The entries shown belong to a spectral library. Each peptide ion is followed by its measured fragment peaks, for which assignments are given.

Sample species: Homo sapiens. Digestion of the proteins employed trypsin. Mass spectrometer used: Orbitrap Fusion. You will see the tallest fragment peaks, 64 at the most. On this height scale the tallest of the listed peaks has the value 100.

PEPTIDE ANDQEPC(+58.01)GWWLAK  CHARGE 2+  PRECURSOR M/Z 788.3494
> 120.081(52)
> 129.102(16) (y_1-H2O)
> 130.086(14) (y_1-NH3)
> 134.027(11)
> 136.076(21)
> 141.065(6)
> 143.118(6)
> 147.113(18) (y_1)
> 159.092(11) (W immonium)
> 173.493(100)
> 173.504(10)
> 175.121(7)
> 185.164(6)
> 186.088(15) (b_2)
> 187.144(11)
> 197.128(7)
> 199.108(7)
> 205.097(6)
> 218.150(14) (y_2)
> 227.103(13)
> 244.094(14)
> 244.166(12)
> 247.110(8)
> 258.108(7)
> 260.126(7)
> 282.182(7)
> 298.266(6)
> 301.116(20) (b_3)
> 318.144(14)
> 474.187(7)
> 482.539(7)
> 482.621(9)
> 510.256(9)
> 517.317(17) (y_4)
> 541.192(8) (b_5-NH3)
> 558.217(18) (b_5)
> 611.316(8)
> 611.807(21)
> 612.313(34)
> 672.285(7)
> 678.275(7)
> 685.835(8)
> 688.257(10) (internal-PC(+58.01)GWW)
> 706.446(18)
> 715.404(7)
> 752.371(8)
> 758.870(23)
> 760.409(12) (y_6)
> 801.343(9) (internal-PC(+58.01)GWWL)
> 820.391(7)
> 826.396(7)
> 857.439(11)
> 872.402(8)
> 921.447(10)
> 922.436(7)
> 946.477(7)
> 995.519(11)
> 996.523(14)
> 997.504(9)
> 1010.572(8)
> 1018.489(98) (y_8)
> 1125.556(10)
> 1147.535(15) (y_9)
> 1222.610(19)
Posterior probability: 0.99